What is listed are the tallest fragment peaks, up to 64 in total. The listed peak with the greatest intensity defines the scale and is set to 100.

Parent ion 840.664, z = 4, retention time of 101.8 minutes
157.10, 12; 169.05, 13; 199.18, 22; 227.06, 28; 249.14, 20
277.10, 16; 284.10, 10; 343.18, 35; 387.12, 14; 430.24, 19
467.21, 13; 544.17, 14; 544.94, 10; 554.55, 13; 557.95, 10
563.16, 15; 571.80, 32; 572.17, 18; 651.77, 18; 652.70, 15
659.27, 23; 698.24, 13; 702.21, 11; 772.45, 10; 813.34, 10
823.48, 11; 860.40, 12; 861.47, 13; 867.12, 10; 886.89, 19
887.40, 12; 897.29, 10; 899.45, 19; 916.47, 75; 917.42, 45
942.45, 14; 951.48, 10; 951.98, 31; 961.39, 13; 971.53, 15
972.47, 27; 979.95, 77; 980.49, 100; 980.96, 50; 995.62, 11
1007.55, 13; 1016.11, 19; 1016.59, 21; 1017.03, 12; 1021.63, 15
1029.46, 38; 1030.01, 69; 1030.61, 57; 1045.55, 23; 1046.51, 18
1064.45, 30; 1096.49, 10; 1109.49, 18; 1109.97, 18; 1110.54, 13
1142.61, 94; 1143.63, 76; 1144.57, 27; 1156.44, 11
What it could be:
  LYLGHNYVTAIRN[+0.9840]QQEGVC[+57.0215]PEGSIDNSPVK, probability 35%
  LYLGHN[+0.9840]YVTAIRNQQEGVC[+57.0215]PEGSIDNSPVK, probability 15%
  LYLGHNYVTAIRNQQ[+0.9840]EGVC[+57.0215]PEGSIDNSPVK, probability 10%
  LYLGHNYVTAIRNQ[+0.9840]QEGVC[+57.0215]PEGSIDNSPVK, probability 10%
The fragments leave the site open.
Neutral mass: 3358.627 Da
Peak annotations (first sequence): 249.14 (a2), 277.10 (b2), 343.18 (y3), 430.24 (y4), 544.17 (y5), 571.80 (y11 2+), 651.77 (y12 2+), 659.27 (y6), 698.24 (b6), 772.45 (y7), 861.47 (b7), 886.89 (b15 2+), 899.45 (y9-NH3), 916.47 (y9), 917.42 (y9 isotope), 942.45 (b8-H2O or b16-H2O 2+), 951.48 (b16 2+), 979.95 (y18 2+ or b17 2+), 1030.01 (b18 2+), 1045.55 (y10), 1046.51 (y10 isotope), 1109.49 (b19 2+), 1142.61 (y11), 1143.63 (y11 isotope)

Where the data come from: The material is from Mus musculus. The sample was digested using trypsin. MS2 resolution: low (0.5 m/z tolerance).